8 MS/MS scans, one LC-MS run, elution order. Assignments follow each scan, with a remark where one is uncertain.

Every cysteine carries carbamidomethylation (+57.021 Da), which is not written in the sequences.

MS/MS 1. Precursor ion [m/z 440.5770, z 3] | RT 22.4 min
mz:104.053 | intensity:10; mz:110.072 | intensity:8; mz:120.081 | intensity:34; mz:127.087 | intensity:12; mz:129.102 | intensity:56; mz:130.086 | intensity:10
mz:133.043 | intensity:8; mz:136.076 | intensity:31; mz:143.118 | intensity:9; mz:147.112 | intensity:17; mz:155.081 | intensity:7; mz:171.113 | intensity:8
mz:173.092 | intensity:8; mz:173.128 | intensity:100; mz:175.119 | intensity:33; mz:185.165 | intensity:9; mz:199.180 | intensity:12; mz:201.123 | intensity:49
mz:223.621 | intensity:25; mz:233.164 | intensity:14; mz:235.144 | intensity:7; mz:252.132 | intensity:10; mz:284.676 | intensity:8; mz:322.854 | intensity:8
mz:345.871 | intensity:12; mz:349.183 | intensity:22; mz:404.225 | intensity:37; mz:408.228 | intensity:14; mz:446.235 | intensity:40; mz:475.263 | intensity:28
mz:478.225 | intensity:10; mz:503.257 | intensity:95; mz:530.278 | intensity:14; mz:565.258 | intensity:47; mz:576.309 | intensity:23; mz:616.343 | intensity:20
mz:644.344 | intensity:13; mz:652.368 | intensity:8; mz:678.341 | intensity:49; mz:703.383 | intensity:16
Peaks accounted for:
133.043	Imm-C(cam)
175.119	y1
223.621	y4^2
252.132	y5^2
349.183	y3
446.235	y4
503.257	y5
616.343	y6
703.383	b6
Best match: TKIVCTLGPSSR as its M+1 isotope
Certainty: 0.90

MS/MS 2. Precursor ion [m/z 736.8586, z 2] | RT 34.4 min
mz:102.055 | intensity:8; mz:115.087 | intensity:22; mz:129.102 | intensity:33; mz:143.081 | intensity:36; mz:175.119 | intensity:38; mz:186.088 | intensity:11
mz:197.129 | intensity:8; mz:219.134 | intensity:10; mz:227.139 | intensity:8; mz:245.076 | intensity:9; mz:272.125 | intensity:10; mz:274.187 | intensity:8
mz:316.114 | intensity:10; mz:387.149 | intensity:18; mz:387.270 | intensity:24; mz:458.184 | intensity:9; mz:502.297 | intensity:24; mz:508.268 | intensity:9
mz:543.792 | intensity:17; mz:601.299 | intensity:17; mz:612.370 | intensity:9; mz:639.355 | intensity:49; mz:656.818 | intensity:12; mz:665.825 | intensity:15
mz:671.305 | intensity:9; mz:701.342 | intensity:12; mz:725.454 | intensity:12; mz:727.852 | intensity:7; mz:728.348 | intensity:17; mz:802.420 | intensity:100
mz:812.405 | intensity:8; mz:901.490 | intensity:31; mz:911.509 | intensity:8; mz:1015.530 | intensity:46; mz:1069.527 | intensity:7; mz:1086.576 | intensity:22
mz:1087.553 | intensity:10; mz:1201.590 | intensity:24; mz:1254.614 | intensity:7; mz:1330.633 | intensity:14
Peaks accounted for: no assignments
Best match: no peptide assigned

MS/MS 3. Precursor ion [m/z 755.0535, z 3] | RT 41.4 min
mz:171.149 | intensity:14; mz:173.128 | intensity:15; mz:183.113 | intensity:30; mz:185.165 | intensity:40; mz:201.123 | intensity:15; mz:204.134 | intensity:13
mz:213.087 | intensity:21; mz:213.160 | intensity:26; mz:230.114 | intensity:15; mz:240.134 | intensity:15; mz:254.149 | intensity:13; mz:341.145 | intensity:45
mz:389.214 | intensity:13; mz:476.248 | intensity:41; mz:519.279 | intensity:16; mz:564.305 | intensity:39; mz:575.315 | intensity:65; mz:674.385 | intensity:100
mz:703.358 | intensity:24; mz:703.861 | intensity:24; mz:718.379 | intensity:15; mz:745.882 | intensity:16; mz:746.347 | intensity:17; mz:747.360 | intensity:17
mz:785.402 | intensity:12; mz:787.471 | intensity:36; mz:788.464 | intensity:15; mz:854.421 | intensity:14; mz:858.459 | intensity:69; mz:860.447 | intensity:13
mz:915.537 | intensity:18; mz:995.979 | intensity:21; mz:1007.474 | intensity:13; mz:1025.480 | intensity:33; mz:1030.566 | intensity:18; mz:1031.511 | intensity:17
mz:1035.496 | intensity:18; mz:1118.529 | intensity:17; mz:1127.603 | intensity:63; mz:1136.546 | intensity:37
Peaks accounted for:
185.165	IV-CO internal
201.123	y2-NH3
213.087	PD internal
213.160	IV internal
230.114	y5-NH3^2
341.145	PDQ internal
389.214	y4
476.248	y5
564.305	y11^2
575.315	y6
674.385	y7
785.402	b7
787.471	y8
915.537	y9
1030.566	y10
1031.511	b9-H2O
1118.529	b10-H2O
1127.603	y11
1136.546	b10
Best match: LKEEN[Deamidated]GITYSPDQIVVSNGAK
Certainty: 0.80

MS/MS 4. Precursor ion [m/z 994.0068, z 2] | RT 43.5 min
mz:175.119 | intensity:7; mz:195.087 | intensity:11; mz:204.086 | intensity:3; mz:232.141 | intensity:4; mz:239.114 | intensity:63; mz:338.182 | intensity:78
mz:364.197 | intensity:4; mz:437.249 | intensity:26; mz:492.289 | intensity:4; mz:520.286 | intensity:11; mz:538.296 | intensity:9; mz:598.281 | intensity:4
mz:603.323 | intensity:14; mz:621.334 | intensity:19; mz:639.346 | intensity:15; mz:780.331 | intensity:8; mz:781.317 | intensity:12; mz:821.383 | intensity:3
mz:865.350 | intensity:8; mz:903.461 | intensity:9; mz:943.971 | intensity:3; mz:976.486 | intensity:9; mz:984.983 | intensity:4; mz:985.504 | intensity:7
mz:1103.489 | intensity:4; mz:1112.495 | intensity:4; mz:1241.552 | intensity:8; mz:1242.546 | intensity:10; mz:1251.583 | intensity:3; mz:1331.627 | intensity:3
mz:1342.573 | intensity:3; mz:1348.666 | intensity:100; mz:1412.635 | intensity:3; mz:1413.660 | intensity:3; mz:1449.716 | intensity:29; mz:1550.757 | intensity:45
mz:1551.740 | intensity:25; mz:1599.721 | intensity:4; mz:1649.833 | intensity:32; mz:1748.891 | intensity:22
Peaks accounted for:
175.119	y1
239.114	b2
338.182	b3
437.249	b4
492.289	y4
520.286	b5-H2O
538.296	b5
621.334	b6-H2O
639.346	b6
903.461	y9
984.983	parent-H2O^2
985.504	parent-NH3^2
1331.627	y14-NH3
1348.666	y14
1449.716	y15
1550.757	y16
1649.833	y17
1748.891	y18
Best match: THVVTTPGSGFGPGGE[Methyl]GFIR
Certainty: 0.40

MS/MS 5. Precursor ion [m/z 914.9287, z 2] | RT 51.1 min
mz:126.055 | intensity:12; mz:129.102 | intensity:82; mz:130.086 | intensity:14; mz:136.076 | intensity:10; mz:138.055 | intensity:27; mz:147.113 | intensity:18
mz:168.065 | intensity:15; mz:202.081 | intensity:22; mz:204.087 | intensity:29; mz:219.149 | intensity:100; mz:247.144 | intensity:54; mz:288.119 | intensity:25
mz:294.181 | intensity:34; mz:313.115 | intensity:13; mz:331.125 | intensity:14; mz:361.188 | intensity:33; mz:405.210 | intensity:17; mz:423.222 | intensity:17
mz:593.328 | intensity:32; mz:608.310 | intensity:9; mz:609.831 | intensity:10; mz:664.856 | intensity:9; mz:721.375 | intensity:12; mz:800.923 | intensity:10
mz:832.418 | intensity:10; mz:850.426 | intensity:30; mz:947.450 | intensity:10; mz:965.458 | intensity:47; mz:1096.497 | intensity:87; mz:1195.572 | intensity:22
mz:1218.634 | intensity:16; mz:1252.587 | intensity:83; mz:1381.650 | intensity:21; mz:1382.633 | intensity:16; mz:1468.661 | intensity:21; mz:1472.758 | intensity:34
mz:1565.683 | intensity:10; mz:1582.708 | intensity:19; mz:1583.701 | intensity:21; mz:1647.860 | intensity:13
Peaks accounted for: no assignments
Best match: no confident match

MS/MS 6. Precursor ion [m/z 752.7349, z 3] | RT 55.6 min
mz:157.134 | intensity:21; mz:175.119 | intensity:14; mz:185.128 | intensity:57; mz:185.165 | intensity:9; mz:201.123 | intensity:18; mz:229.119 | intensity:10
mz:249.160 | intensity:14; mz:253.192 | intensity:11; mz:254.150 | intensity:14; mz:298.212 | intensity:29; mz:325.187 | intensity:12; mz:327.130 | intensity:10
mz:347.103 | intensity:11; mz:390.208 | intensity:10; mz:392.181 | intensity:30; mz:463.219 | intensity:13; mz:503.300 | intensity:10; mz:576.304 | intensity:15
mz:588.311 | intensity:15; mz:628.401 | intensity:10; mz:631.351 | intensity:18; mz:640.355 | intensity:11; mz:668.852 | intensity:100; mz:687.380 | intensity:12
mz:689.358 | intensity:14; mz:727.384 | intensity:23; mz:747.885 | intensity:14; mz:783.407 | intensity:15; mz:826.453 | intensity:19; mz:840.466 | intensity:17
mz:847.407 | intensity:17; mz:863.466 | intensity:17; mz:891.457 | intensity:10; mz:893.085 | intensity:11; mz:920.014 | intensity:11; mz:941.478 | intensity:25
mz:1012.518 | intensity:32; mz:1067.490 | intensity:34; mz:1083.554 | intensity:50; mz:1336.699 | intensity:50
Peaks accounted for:
175.119	y1
588.311	y5
687.380	y6
847.407	y7
1067.490	y9
Best match: LKHENLVD[Methyl]LLGYCVEGNLR
Certainty: 0.25
Also possible: LKHE[Methyl]NLVDLLGYCVEGNLR - 0.10

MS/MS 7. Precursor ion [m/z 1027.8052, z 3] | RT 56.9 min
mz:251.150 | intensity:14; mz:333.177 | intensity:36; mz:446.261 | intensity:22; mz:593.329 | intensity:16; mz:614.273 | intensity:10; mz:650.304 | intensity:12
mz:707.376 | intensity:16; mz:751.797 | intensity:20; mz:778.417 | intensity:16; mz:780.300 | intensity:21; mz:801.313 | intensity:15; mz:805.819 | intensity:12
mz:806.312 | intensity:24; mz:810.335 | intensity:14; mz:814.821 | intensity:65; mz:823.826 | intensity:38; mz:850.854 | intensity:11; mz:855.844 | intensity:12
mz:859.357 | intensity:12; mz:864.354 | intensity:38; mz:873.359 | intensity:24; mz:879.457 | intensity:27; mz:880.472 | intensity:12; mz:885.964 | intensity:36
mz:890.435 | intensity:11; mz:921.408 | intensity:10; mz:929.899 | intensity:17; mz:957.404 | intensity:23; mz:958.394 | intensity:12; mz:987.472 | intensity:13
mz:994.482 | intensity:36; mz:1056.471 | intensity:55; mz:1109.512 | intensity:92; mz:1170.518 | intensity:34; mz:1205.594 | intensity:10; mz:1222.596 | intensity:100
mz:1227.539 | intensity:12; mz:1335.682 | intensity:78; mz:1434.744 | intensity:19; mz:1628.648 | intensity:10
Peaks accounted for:
251.150	b2
333.177	y3
446.261	y4
593.329	y5
614.273	b10^2
650.304	b5
751.797	b12^2
810.335	b6
814.821	b14-H2O^2
823.826	b14^2
864.354	b15-H2O^2
873.359	b15^2
929.899	b16^2
957.404	b7
1056.471	b8
1170.518	b9
1227.539	b10
1628.648	b14-H2O
Best match: LHFHDCFVNGCDGSVLLDDTPSFLGEK as its M+2 isotope
Certainty: 0.99

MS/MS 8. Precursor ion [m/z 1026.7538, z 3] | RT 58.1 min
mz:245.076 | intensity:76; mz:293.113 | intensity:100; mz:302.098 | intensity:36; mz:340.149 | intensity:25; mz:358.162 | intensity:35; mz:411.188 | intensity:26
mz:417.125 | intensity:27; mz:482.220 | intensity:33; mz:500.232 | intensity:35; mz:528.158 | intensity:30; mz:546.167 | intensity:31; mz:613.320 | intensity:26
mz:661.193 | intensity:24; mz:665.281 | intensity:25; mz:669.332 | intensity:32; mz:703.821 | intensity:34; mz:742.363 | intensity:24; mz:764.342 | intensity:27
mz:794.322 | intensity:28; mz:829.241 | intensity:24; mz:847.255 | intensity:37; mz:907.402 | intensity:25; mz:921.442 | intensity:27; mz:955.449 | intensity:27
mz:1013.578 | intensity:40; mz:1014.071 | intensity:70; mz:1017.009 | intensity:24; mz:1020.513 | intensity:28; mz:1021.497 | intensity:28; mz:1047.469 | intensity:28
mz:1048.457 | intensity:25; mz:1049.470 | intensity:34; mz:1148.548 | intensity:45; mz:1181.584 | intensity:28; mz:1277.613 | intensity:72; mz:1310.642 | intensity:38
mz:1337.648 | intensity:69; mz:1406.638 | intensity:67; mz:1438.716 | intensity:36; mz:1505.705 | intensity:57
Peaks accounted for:
245.076	b2
302.098	GED internal
340.149	b3-H2O
358.162	b3
411.188	b4-H2O
500.232	b5
613.320	b6
703.821	b12^2
742.363	b7
1148.548	b10
1406.638	b12
1505.705	b13
Best match: EDLAALEKDYEEVGAEGAEDDEEGEDYS as its M+1 isotope
Certainty: 0.55
Also possible: EDLAALEKDYEEVGAEATEDGDEGEDYD as its M+1 isotope - 0.35

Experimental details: The proteins underwent trypsin digestion. The peptides were measured on Q Exactive HF.